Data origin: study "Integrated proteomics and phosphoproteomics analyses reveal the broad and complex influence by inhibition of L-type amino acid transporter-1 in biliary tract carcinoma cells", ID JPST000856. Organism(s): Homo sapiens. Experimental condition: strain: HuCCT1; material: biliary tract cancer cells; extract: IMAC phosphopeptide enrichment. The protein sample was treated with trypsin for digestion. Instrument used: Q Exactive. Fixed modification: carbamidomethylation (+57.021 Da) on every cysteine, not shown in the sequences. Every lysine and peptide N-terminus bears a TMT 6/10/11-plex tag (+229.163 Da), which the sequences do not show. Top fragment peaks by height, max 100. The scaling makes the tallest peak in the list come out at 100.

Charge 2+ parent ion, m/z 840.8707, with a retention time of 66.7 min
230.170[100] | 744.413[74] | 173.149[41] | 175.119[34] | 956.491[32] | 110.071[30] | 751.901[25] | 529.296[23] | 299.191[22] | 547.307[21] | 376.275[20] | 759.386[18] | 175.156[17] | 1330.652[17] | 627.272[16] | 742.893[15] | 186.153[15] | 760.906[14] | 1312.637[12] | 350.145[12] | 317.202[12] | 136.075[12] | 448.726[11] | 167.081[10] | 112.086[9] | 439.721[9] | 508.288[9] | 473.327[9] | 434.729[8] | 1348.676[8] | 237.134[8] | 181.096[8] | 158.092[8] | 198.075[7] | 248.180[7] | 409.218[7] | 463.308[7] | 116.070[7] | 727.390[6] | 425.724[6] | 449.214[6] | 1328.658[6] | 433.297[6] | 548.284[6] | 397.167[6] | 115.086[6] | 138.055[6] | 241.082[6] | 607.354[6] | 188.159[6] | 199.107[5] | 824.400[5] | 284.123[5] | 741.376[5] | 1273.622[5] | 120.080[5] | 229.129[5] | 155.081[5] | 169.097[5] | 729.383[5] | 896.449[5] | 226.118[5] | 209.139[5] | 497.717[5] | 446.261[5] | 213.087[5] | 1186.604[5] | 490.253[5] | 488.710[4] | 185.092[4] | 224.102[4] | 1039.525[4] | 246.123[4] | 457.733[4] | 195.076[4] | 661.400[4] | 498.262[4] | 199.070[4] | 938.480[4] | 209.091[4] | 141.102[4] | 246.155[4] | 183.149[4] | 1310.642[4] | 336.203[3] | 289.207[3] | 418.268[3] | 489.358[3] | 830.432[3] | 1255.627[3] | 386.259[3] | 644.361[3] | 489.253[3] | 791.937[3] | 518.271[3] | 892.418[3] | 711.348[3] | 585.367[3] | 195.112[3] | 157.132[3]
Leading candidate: S[Phospho]FT[Phospho]PDHVVYAR
Estimated probability: 0.99
PTMs: phosphorylation on S1 and phosphorylation on T3
Formula: C67[13C]4H108N17[15N]O25P2
Share of listed intensity explained: 42%
Cleavages seen: 8 of 10
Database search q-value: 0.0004
Source protein: Caveolae-associated protein 1 (CAVIN1, Q6NZI2)
Order taken from the database: F2-T3, P4-D5
Assignments: 230.170 whole tag, 744.413 y6, 175.119 y1, 956.491 y8, 110.071 imm. H, 627.272 b3-H3PO4, 350.145 internal PDH, 136.075 imm. Y, 112.086 imm. R-NH3, 508.288 y4, 158.092 y1-NH3, 409.218 y3, 727.390 y6-NH3, 449.214 internal PDHV, 548.284 internal PDHVV, 397.167 b1, 607.354 y5, 120.080 imm. F, 229.129 y2-NH3, 446.261 b2-H3PO4, 1186.604 y10-H3PO4, 488.710 b6-H3PO4++, 1039.525 y9-H3PO4, 938.480 y8-H2O, 246.155 y2, 336.203 internal HVV, 711.348 internal PDHVVY